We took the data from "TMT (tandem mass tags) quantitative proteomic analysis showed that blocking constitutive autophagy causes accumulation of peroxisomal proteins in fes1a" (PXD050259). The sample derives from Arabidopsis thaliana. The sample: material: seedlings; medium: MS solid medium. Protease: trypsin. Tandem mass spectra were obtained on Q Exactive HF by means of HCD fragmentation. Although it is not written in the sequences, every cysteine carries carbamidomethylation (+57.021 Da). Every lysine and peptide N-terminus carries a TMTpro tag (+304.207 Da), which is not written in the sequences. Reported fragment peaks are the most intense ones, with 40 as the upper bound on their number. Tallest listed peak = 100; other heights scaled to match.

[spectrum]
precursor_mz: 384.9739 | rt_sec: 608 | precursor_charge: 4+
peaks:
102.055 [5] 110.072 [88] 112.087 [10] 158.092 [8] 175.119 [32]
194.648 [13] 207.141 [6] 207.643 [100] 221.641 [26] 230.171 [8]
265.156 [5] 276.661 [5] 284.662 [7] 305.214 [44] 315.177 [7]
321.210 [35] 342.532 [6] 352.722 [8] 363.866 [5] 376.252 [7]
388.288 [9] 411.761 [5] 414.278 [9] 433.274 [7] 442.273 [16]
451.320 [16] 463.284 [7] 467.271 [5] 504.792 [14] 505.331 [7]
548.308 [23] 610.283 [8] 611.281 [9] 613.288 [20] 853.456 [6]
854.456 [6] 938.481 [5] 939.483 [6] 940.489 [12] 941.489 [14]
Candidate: HSGEQSKR
Confidence in the match: very strong
Other candidates: none
Modified residues: only the fixed ones
Chemical formula: C52[13C]14H111N17[15N]4O20
Calculated mass: 1535.8665 Da
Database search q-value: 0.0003
Explained peaks: 175.12: y1 | 411.76: y4^2 | 504.79: y6^2 | 548.31: y7^2 | 442.27: b1 | 221.64: b1^2 | 265.16: b2^2 | 158.09: y1-17 | 284.66: b3-18^2 | 414.28: a1 | 102.06: E immonium | 110.07: H immonium | 112.09: R-17 immonium | 305.21: whole tag